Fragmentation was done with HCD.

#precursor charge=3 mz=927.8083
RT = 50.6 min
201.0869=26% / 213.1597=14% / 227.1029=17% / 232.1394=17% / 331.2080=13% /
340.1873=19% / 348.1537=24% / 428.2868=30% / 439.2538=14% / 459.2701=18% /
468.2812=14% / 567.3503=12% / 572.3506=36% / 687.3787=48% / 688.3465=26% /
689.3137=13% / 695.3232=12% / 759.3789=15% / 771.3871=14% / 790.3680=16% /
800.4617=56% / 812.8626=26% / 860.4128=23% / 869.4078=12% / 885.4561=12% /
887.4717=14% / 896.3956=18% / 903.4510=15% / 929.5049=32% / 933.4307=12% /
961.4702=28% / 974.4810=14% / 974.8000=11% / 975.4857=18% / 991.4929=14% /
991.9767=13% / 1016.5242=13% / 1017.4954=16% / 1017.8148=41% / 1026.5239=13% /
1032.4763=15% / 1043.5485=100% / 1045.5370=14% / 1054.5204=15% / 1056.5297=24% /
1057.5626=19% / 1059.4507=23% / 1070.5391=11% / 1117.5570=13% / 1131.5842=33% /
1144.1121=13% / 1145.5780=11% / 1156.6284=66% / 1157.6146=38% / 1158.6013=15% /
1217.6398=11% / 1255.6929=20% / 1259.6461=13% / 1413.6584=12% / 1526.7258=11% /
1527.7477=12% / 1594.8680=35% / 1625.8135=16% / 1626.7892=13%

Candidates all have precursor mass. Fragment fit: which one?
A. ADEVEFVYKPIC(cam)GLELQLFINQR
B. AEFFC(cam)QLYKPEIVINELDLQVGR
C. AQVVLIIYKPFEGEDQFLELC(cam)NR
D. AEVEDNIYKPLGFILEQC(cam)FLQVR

Candidate B: AEFFC(cam)QLYKPEIVINELDLQVGR. Per candidate, the matched b and y ions number 1 for A, 21 for B, 0 for C and 1 for D.

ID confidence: 0.90
Assigned peaks: 201.0869 [b_2], 213.1597 [IV internal], 227.1029 [PE internal], 232.1394 [y_2], 331.2080 [y_3], 340.1873 [PEI internal], 348.1537 [b_3], 439.2538 [PEIV internal], 459.2701 [y_4], 468.2812 [KPEI internal], 572.3506 [y_5], 687.3787 [y_6], 800.4617 [y_7], 896.3956 [b_7], 929.5049 [y_8], 991.4929 [b_16^2], 1026.5239 [y_9-17], 1043.5485 [y_9], 1059.4507 [b_8], 1144.1121 [y_19^2], 1156.6284 [y_10], 1217.6398 [y_20^2], 1255.6929 [y_11], 1413.6584 [b_11], 1526.7258 [b_12], 1594.8680 [y_14], 1625.8135 [b_13]